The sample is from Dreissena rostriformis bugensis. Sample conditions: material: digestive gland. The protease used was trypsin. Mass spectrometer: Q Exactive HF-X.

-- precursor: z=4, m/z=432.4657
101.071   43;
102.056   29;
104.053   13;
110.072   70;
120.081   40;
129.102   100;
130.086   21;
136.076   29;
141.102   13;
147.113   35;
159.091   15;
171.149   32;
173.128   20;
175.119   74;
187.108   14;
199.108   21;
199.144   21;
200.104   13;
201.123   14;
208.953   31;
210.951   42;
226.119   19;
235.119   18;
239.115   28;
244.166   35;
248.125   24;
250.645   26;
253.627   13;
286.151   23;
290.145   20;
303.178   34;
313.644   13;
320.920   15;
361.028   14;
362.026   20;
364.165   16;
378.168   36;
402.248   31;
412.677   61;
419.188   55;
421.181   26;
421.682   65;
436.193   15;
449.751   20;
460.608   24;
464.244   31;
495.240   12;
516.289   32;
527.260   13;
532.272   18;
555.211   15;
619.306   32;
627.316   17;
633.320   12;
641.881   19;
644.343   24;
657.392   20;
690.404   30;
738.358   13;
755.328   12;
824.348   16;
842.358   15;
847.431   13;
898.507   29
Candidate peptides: {"RNHSMESLQQNVQR": "high"}
Molecular formula: C68H115N27O24S; Theoretical neutral mass: 1725.8329 Da; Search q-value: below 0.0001; Protein match: 60S ribosomal protein L13 (DPMN_177720, A0A9D4IKG3); Location: 103-116; Precursor neutral mass: 1725.834 Da; Order taken from the database: R1-S4, L8-Q9
Ions assigned: y1 = 175.12; y2 = 303.18; y3 = 402.25; y4 = 516.29; y5 = 644.34; b4 = 495.24; b4(2+) = 248.13; b5(2+) = 313.64; b6 = 755.33; b6(2+) = 378.17; b7 = 842.36; b7(2+) = 421.68; y2-17 = 286.15; y5-17 = 627.32; b4-18(2+) = 239.12; b7-18 = 824.35; b7-18(2+) = 412.68; immonium Q = 101.07; immonium E = 102.06; immonium M = 104.05; immonium H = 110.07